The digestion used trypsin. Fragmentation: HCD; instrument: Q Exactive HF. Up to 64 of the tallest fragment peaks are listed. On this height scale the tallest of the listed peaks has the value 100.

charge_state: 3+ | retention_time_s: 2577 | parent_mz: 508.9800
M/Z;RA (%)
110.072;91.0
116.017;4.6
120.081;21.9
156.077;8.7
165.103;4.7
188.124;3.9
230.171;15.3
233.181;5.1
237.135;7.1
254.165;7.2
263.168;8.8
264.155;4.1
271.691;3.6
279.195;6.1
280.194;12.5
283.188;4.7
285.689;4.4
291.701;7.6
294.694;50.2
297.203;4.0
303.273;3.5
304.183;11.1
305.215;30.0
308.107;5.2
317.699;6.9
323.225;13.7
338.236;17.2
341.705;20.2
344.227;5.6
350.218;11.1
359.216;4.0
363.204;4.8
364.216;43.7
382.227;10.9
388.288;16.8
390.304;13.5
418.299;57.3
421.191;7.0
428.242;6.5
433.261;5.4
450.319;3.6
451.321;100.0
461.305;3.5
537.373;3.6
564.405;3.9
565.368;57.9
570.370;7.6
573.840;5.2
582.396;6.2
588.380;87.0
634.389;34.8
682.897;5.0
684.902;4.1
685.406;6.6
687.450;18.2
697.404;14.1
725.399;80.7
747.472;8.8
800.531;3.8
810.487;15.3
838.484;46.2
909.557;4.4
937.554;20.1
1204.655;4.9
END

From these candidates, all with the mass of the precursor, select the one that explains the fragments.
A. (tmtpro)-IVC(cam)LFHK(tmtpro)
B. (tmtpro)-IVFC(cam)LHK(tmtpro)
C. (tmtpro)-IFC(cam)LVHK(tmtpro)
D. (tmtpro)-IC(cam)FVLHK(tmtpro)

Candidate C: (tmtpro)-IFC(cam)LVHK(tmtpro).

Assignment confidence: secure, 99%
Fragment assignments:
  451.321 y(1)+
  588.380 y(2)+
  294.694 y(2)++
  687.450 y(3)+
  344.227 y(3)++
  800.531 y(4)+
  418.299 b(1)+
  565.368 b(2)+
  725.399 b(3)+
  838.484 b(4)+
  937.554 b(5)+
  570.370 y(2)-H2O+
  390.304 a(1)+
  537.373 a(2)+
  697.404 a(3)+
  810.487 a(4)+
  909.557 a(5)+
  237.135 internal VH
  308.107 internal FC(cam)
  350.218 internal LVH
  421.191 internal FC(cam)L
  110.072 immonium H
  120.081 immonium F
  305.215 whole tag